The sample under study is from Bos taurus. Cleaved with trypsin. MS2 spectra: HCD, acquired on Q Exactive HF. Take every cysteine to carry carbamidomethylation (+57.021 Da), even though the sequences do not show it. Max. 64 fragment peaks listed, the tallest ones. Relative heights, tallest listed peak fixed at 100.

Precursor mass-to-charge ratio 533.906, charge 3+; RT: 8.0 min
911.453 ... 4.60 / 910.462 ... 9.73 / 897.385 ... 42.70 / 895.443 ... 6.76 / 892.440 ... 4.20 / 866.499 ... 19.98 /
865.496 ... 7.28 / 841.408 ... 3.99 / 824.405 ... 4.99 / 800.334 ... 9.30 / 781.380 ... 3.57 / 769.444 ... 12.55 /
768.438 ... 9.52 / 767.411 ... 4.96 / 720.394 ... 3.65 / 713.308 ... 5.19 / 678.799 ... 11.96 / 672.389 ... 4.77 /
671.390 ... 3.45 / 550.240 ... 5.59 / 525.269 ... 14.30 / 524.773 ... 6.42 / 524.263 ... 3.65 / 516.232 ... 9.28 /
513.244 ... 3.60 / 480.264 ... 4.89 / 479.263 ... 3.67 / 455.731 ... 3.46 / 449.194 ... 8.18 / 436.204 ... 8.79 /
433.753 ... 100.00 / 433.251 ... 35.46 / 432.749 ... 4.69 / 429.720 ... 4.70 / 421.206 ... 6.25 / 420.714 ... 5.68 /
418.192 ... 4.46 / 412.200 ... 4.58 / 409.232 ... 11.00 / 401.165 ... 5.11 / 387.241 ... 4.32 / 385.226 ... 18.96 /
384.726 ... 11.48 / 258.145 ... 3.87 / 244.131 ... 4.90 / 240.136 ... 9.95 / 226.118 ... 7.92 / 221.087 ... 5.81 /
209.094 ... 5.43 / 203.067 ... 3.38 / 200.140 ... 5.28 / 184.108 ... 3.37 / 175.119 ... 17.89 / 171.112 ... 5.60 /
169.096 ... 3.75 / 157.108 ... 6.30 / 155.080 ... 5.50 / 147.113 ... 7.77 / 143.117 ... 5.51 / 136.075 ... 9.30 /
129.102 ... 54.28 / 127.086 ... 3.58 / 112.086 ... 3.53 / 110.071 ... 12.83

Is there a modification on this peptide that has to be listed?
No, none to report.

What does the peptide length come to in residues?
13 residues.

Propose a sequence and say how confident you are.
- DKSDEKPSYCNTR (almost certain)

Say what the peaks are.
[(897.385, "y7"), (175.119, "y1"), (678.799, "y11^2+"), (136.075, "imm. Y"), (800.334, "y6"), (449.194, "y7^2+"), (226.118, "b2-18"), (157.108, "y1-18"), (550.240, "y4"), (713.308, "y5"), (244.131, "b2"), (513.244, "y8^2+"), (112.086, "imm. R-17")]

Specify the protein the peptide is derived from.
Prolow-density lipoprotein receptor-related protein 1 (LRP1, E1BGJ0), residues 2552 to 2564.

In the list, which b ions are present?
b2.

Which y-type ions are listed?
y1, y4, y5, y6, y7, y8 and y11.